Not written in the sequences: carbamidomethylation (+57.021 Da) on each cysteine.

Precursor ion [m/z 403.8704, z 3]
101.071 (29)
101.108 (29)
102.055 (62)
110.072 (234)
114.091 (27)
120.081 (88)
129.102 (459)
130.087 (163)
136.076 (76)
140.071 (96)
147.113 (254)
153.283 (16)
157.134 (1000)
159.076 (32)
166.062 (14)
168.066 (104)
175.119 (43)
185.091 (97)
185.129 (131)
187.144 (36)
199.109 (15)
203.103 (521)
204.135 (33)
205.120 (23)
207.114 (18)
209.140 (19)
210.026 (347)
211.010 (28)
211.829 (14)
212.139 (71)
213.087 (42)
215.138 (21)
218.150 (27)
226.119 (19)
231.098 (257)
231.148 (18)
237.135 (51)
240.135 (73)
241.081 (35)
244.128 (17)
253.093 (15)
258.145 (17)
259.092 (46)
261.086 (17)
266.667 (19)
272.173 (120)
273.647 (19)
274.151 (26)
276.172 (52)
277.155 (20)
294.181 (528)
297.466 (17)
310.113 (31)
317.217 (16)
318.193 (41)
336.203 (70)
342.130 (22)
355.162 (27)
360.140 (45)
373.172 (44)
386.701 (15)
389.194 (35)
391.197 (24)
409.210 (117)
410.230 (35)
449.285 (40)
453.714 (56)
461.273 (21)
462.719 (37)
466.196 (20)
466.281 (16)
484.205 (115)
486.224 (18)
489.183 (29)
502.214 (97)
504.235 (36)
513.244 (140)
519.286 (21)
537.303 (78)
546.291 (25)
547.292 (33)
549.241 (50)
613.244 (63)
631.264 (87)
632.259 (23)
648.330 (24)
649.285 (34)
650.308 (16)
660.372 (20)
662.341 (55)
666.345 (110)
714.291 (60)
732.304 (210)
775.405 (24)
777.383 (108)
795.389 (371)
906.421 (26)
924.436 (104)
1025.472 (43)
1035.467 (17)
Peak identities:
101.108 Imm-K
102.055 Imm-E
120.081 Imm-F
129.102 y(1)-18
130.087 y(1)-17
147.113 y(1)
157.134 a(2)
185.129 b(2)
187.144 int(IT-28)
203.103 int(TE-28)
213.087 int(TE-18)
215.138 int(IT)
231.098 int(TE)
240.135 int(EK-18)
241.081 int(EE-18)
244.128 int(KD)
258.145 int(EK)
259.092 int(EE)
276.172 y(2)-18
277.155 y(2)-17
294.181 y(2)
342.130 int(TEE-18)
355.162 int(EKD-18)
360.140 int(TEE)
373.172 int(EKD)
389.194 y(6)-18^2
391.197 y(3)-18
409.210 y(3)
453.714 y(7)-18^2
462.719 y(7)^2
489.183 int(TEEE)
502.214 int(EEKD)
504.235 y(8)-18^2
513.244 y(8)^2
519.286 y(4)-18
537.303 y(4)
648.330 y(5)-18
666.345 y(5)
777.383 y(6)-18
795.389 y(6)
906.421 y(7)-18
924.436 y(7)
1025.472 y(8)
Sequence: AITEEEKDFK
Confidence: very strong, 99%
Mods: none
Chemical formula: C53H84N12O20
Bonds covered: 8 of 9
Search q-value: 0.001

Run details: Digestion: trypsin. Spectra from Q Exactive, fragmentation method HCD.